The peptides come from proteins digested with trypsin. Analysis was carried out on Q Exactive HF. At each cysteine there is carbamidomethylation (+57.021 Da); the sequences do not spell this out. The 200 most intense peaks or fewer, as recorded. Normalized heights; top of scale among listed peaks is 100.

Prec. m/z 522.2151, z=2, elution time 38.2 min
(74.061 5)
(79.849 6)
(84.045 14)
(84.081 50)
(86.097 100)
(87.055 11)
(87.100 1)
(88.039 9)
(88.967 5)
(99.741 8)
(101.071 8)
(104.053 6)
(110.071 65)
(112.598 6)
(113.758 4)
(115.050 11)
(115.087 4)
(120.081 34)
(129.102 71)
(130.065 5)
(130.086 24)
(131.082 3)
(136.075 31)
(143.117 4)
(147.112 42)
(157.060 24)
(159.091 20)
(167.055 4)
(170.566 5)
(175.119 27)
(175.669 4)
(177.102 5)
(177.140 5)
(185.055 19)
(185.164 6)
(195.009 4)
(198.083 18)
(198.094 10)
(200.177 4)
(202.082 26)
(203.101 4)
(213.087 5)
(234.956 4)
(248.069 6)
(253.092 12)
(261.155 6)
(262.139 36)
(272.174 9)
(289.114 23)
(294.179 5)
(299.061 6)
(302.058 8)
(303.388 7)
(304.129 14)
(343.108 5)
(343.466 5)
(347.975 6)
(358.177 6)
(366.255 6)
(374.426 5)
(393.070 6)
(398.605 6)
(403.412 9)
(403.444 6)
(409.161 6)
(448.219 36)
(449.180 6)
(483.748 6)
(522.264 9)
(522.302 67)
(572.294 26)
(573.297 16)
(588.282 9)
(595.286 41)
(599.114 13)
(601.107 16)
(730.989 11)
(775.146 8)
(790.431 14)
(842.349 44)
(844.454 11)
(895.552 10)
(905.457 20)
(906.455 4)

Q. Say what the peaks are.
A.
- y1 +K, 147.112
- y2 +D, 262.139
- y3 +W, 448.219
- y4 +F, 595.286
- y6 +SC, 842.349
- b2 +SN, 202.082
- b3 +S, 289.114
- y1-18, 129.102
- y1-17, 130.086
- b2-17, 185.055
- internal FWD, 449.180
- Imm-K-17, 84.081
- Imm-N, 87.055
- Imm-D, 88.039
- Imm-F, 120.081
- Imm-W, 159.091

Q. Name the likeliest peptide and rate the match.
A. SNSCFWDK
Assignment confidence: 0.99

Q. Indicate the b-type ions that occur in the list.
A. b2 and b3.

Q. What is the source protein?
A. Putative lung seven transmembrane receptor (A0A3Q0KSQ0), residues 82 to 89.